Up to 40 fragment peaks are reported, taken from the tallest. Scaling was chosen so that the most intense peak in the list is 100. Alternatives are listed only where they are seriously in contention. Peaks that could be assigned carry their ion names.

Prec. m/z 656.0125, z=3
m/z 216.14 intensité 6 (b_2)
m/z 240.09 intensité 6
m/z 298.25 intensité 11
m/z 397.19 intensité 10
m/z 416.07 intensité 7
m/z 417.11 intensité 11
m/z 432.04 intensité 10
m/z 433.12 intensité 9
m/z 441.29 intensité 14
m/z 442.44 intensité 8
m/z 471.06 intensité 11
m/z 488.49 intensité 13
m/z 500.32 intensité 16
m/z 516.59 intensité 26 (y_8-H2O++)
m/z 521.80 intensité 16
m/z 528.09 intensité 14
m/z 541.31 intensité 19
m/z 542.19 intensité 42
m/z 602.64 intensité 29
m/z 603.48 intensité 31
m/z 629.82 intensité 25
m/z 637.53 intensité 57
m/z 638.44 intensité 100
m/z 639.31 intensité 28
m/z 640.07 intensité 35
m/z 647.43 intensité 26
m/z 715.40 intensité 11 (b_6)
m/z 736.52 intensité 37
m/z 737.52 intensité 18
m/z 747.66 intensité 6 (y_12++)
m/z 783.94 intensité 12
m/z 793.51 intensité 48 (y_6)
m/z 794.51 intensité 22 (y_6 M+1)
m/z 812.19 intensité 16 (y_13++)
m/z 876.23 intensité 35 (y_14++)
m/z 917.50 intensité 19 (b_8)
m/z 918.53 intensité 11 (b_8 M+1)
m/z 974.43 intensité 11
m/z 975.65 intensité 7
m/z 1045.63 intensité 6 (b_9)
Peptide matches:
1) SQKEEISDQKPIEH(cam)IK (0.20)
2) SQKEEISD(cam)QKPIEHIK (0.20)
3) SQKEEISDQKPIE(cam)HIK (0.15)
4) SQKEEISDQK(cam)PIEHIK (0.10)
5) other (0.35)
The site of the modification is ambiguous.

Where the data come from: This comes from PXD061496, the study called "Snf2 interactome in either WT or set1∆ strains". Source organism: Saccharomyces cerevisiae. The sample: material: Snf2-GFP affinity purification; extract: GFP nanobody pull-down, in-gel trypsin digest. Proteins were subjected to digestion with trypsin. MS/MS acquired on Orbitrap Fusion. Low-resolution MS/MS; allow 0.5 m/z on fragment masses.